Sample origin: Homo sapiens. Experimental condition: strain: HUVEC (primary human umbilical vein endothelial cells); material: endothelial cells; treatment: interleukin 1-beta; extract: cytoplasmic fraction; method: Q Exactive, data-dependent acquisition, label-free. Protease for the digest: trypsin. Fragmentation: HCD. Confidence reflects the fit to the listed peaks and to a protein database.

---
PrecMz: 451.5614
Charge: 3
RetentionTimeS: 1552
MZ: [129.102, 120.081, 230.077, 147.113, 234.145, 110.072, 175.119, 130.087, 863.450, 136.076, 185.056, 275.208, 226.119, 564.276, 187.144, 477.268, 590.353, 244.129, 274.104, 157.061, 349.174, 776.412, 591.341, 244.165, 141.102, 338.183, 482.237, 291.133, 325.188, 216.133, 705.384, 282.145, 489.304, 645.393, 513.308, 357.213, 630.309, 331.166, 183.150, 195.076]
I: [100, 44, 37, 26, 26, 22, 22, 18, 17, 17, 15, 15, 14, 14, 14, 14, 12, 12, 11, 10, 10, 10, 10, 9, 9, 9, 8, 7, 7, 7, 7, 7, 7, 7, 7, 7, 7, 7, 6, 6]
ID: IN[+0.9840]NFSADIKDSK - 65% or INN[+0.9840]FSADIKDSK - 30%
Too few site-determining ions to place the modification firmly.
Species: Homo sapiens
Precursor neutral mass: 1351.662 Da
Annotation (top candidate):
147.11: y1
234.15: y2
349.17: y3
477.27: y4
590.35: y5
705.38: y6
776.41: y7
863.45: y8
129.10: y1-H2O
130.09: y1-NH3
216.13: y2-H2O
331.17: y3-H2O
274.10: int. SAD
357.21: int. DIK
120.08: immonium F